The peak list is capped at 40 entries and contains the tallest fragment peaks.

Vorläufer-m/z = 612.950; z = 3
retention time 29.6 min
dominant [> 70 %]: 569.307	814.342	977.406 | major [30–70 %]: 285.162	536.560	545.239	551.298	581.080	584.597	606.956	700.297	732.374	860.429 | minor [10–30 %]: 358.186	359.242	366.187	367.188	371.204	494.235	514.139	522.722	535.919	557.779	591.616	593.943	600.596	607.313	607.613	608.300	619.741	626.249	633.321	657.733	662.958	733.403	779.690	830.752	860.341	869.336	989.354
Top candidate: DRVPTYQYNM[+31.9898]NFEK
P(correct): 0.35
Neutral mass: 1835.828 Da
Annotated peaks: b5+ (569.307), y6+ (814.342), y7+ (977.406), y5+ (700.297), b7+ (860.429), b6+ (732.374), b5-H2O+ (551.298), b3+ (371.204), y9-NH3++ (626.249)

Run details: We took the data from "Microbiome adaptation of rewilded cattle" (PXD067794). The sample derives from Bos taurus. Recorded for this sample: material: feces; setting: rewilded free-ranging herd, forest and coastal foraging; extract: microbial cell protein, in-gel tryptic digest. enzyme=trypsin. The mass spectrometer used for acquisition was timsTOF Pro.